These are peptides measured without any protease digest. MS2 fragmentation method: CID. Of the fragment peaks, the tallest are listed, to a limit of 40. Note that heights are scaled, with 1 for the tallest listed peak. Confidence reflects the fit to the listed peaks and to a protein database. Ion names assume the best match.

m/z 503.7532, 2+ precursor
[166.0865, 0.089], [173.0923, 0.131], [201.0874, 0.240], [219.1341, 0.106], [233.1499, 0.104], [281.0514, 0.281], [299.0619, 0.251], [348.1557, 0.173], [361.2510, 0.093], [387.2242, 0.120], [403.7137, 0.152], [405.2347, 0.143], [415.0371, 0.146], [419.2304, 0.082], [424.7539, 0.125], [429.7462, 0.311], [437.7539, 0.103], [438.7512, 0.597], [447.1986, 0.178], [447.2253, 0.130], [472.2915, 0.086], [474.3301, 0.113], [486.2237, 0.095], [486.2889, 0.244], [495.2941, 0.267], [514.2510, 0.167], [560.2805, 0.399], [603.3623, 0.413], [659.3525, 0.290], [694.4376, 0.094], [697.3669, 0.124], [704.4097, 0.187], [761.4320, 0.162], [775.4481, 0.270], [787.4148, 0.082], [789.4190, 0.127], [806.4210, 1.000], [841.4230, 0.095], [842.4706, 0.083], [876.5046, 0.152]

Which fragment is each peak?
166.0865 → y1 +F
447.1986 → y4 +HSG
560.2805 → y5 +I
659.3525 → y6 +V
806.4210 → y7 +F
403.7137 → y7++
201.0874 → b2 +AE
348.1557 → b3 +F
447.2253 → b4 +V
697.3669 → b6 +IH
841.4230 → b8 +SG
173.0923 → a2
419.2304 → a4

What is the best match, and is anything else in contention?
{"AEFVIHSGF": "almost certain"}